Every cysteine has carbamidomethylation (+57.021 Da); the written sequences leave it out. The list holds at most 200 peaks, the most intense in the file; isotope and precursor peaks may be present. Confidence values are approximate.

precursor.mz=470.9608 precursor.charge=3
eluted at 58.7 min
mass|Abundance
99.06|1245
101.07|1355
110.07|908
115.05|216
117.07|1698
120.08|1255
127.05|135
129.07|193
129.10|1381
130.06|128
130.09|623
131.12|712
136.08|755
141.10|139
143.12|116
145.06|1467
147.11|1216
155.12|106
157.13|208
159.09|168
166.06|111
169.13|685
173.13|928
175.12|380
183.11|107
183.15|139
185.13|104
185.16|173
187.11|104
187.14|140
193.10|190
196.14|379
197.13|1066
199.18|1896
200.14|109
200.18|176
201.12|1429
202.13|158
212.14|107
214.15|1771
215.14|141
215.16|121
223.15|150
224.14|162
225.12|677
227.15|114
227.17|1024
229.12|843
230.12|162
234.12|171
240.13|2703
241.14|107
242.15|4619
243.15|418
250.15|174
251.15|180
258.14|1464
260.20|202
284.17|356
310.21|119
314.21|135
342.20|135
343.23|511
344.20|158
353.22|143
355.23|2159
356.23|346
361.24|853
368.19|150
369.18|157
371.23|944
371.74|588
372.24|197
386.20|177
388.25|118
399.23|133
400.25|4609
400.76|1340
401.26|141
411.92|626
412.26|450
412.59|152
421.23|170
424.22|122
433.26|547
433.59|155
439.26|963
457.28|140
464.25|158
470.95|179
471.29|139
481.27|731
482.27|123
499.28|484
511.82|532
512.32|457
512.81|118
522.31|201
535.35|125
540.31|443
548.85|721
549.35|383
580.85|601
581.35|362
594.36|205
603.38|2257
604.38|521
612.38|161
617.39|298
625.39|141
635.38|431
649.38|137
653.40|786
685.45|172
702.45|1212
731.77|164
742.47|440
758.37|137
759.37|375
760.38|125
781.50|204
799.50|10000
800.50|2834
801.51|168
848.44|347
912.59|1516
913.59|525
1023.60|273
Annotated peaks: 147.11 is y1 +K, 260.20 is y2 +L, 361.24 is y3 +T, 603.38 is y4 +K(+114.04), 702.45 is y5 +V, 799.50 is y6 +P, 400.25 is y6²⁺, 912.59 is y7 +I, 145.06 is b2 +GS, 258.14 is b3 +L, 371.23 is b4 +L, 499.28 is b5 +Q, 129.10 is y1-H2O, 130.09 is y1-NH3, 343.23 is y3-H2O, 781.50 is y6-H2O, 511.82 is y8-H2O²⁺, 625.39 is y10-NH3²⁺, 127.05 is b2-H2O, 240.13 is b3-H2O, 353.22 is b4-H2O, 481.27 is b5-H2O, 594.36 is b6-H2O, 117.07 is a2, 471.29 is a5, 169.13 is internal PV-CO, 173.13 is internal SL-CO, 183.11 is internal SL-H2O, 187.14 is internal TL-CO, 197.13 is internal PV, 199.18 is internal LL-CO, 201.12 is internal SL, 214.15 is internal LQ-CO, 215.14 is internal TL, 227.17 is internal LL, 242.15 is internal LQ, 310.21 is internal IPV, 314.21 is internal SLL, 344.20 is internal K(+114.04)T, 355.23 is internal LLQ, 439.26 is internal PVK(+114.04), 540.31 is internal PVK(+114.04)T, 653.40 is internal PVK(+114.04)TL, 101.07 is immonium Q, 200.18 is internal LL-CO iso1, 202.13 is internal SL iso1, 215.16 is internal LQ-CO iso1, 241.14 is b3-H2O iso1, 243.15 is internal LQ iso1, 356.23 is internal LLQ iso1, 400.76 is y6²⁺ iso1, 401.26 is y6²⁺ iso2, 512.32 is y8-H2O²⁺ iso1, 604.38 is y4 iso1, 800.50 is y6 iso1, 801.51 is y6 iso2, 913.59 is y7 iso1
Interpretation: GSLLQIPVK(+114.04)TLK (near certain, 99%)
Elemental formula: C64H115N17O18; Intensity explained: 75%; Cleavages seen: 10 of 11; Protein match: Sodium bicarbonate cotransporter 3 (Slc4a7, Q8BTY2); Protein positions: 959-970; Protein's organism: Mus musculus; Observed mass: 1409.861 Da; Order taken from the database: G1-S2

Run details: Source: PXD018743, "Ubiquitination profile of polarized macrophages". The sample is from Mus musculus. The sample: material: macrophages; treatment: vehicle (PBS); extract: K-ε-GG ubiquitin remnant peptide enrichment. Cleavage enzyme: trypsin. The peptide ions were fragmented by HCD; the mass spectrometer was Q Exactive.